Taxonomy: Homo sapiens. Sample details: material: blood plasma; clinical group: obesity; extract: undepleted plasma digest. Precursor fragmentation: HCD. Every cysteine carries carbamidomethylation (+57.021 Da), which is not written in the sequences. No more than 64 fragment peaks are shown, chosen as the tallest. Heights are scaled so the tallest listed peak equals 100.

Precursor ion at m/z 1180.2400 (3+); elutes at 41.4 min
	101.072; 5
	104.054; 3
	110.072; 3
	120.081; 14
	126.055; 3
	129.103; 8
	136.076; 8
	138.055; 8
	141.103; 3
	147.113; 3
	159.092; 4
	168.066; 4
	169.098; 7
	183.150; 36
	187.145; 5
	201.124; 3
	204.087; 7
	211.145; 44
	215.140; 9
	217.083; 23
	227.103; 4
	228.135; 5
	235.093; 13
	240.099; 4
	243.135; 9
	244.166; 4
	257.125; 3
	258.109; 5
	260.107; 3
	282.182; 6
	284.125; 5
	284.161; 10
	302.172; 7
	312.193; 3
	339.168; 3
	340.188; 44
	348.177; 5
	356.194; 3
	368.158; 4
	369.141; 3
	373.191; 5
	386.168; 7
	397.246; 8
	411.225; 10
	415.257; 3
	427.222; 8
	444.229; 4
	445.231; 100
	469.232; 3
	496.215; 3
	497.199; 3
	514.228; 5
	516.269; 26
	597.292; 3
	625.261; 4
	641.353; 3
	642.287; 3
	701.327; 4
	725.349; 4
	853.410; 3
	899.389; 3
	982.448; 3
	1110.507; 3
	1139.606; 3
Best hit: TLSLPELEQQQEQQQEQQQEQVQMLAPLES at M+1
ID confidence: 30%
Close rivals: TLSLPELEQQQEQQQEQQQEQVQ[+0.9840]MLAPLES 5%; TLSLPELEQQQEQQQEQQQEQ[+0.9840]VQMLAPLES 5%; TLSLPELEQQQEQQQEQQQ[+0.9840]EQVQMLAPLES 5%
Annotated peaks (best match): imm Q at 101.072, imm M at 104.054, int AP-CO at 141.103, int AP at 169.098, int LP-CO at 183.150, a2 at 187.145, int LS at 201.124, int LP at 211.145, b2 at 215.140, y2-H2O at 217.083, int PE at 227.103, int QV at 228.135, y2 at 235.093, int EQ-H2O at 240.099, int EL at 243.135, int QQ at 257.125, int EQ at 258.109, int QM at 260.107, int LAP at 282.182, b3-H2O at 284.161, b3 at 302.172, int LPE at 340.188, y3 at 348.177, int QVQ at 356.194, int EQQ-H2O at 368.158, int QML at 373.191, int EQQ at 386.168, b4-H2O at 397.246, int APLE at 411.225, b4 at 415.257, y4-H2O at 427.222, int QMLA at 444.229, y4 at 445.231, int PELE at 469.232, int EQQQ at 514.228, y5 at 516.269, int PELEQ at 597.292, b6 at 641.353, int PELEQQ at 725.349, b10 at 1139.606